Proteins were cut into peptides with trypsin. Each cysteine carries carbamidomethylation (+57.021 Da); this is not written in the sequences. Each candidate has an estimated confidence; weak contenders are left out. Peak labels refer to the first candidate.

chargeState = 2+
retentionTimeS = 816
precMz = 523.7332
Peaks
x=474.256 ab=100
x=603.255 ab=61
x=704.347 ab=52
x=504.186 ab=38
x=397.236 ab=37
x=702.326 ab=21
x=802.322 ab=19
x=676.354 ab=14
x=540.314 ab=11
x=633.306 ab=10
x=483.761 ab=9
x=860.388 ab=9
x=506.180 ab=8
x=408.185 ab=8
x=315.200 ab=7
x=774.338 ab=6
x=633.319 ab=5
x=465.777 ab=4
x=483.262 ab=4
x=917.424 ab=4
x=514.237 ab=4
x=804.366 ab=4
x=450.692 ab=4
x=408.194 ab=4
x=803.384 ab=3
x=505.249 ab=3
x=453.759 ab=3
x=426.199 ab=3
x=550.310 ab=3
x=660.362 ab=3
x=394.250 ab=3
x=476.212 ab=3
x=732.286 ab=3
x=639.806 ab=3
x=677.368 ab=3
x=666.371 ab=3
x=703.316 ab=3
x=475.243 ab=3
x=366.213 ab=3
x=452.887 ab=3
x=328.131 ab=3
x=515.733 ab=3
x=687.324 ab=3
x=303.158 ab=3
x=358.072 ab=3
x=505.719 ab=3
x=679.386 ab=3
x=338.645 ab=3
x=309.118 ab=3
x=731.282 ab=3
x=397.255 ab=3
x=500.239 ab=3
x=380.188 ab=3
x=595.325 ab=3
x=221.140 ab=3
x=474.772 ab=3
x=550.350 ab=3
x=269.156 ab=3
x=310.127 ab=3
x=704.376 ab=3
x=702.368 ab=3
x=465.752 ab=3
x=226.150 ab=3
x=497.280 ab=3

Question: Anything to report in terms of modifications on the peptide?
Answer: Affirmative: phosphorylation on Y7.

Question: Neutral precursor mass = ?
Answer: Neutral mass: 1045.452 Da; formula: (m/z − 1.00728) × 2.

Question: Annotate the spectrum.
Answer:
  603.255 y5
  504.186 y4
  702.326 y6
  860.388 y8
  917.424 y9
  450.692 y9-NH3 2+
  803.384 y7
  426.199 b5-H2O

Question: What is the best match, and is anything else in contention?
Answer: EGGTVVY(+79.97)GGK (confidence 99%)

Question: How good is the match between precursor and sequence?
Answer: Calc. m/z 523.7313, error +3.5 ppm.